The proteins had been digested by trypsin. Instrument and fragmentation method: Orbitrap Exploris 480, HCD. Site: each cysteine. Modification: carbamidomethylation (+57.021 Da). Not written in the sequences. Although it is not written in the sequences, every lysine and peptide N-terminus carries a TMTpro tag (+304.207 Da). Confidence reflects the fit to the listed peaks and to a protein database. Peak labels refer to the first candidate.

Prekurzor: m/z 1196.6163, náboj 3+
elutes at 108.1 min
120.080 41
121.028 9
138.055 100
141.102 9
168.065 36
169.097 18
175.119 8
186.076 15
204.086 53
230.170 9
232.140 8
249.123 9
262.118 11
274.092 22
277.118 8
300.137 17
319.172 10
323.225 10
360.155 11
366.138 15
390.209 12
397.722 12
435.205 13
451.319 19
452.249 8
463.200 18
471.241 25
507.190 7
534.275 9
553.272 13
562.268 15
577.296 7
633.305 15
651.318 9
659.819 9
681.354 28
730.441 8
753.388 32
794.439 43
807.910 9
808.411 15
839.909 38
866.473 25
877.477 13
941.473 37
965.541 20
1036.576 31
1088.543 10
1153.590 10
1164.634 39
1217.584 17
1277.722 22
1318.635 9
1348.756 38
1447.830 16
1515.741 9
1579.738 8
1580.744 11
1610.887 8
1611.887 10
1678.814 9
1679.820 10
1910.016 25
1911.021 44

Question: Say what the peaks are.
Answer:
1911.021	y18 iso1
794.439	b4
120.080	F immonium
1164.634	y11
1348.756	y13
941.473	b5
753.388	y7
1036.576	y10
681.354	b3
866.473	y8
1910.016	y18
1277.722	y12
965.541	y9
169.097	PA internal
463.200	PAMY internal
300.137	PAM internal
1217.584	b7
1447.830	y14
562.268	PAMYV internal
633.305	PAMYVA internal
553.272	y5
877.477	b5-CH4SO
390.209	y4
1580.744	b10 iso1
262.118	FN internal
1679.820	b11 iso1
1153.590	b7-CH4SO
319.172	y3
1611.887	y15 iso1
1088.543	b6
1318.635	b8
141.102	PA-CO internal
249.123	TF internal
1678.814	b11
1515.741	b10-CH4SO
277.118	FE internal
232.140	y2
175.119	y1
730.441	b4-CH4SO
452.249	b1
1579.738	b10
1610.887	y15

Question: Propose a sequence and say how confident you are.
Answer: M[Oxidation]TQIM[Oxidation]FETFNVPAMYVAIQAVLSLYASGR
Conf.: 99%

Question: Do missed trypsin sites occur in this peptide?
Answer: No.